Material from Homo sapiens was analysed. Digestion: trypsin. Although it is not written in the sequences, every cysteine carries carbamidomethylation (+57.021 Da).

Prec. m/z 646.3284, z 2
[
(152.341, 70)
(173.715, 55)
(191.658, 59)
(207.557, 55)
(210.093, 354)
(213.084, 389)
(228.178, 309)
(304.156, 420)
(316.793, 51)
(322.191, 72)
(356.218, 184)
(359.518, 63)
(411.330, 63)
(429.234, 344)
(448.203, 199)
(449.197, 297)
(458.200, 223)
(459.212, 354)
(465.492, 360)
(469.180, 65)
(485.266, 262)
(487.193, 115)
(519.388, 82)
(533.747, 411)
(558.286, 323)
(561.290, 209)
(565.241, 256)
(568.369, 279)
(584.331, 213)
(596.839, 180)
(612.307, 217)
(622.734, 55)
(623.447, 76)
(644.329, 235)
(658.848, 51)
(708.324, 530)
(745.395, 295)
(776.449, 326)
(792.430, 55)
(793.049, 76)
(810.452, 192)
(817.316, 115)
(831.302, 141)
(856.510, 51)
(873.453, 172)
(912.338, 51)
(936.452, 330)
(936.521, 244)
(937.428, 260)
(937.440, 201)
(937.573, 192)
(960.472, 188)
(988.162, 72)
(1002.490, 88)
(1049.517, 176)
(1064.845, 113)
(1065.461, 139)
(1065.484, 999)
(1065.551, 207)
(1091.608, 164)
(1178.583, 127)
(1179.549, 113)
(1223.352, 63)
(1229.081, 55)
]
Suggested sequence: LIEEVM[+15.9949]IGEDK - 99%
Mods: oxidation on M6; Elemental formula: C55H94N12O21S; Precursor mass error: +3.5 ppm; Explained intensity: 26%; Cleavages seen: 7 of 10; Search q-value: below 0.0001; Protein match: T-complex protein 1 subunit beta (CCT2, P78371); Species: Homo sapiens; Measured neutral mass: 1290.642 Da; Stretches of unproven order: G8-K11
Fragment assignments:
y9 1065.484
y6 708.324
y8 936.452
b4 485.266
y6-CH4SO 644.329
b5 584.331
y5 561.290
y4 448.203
b3 356.218
y10 1178.583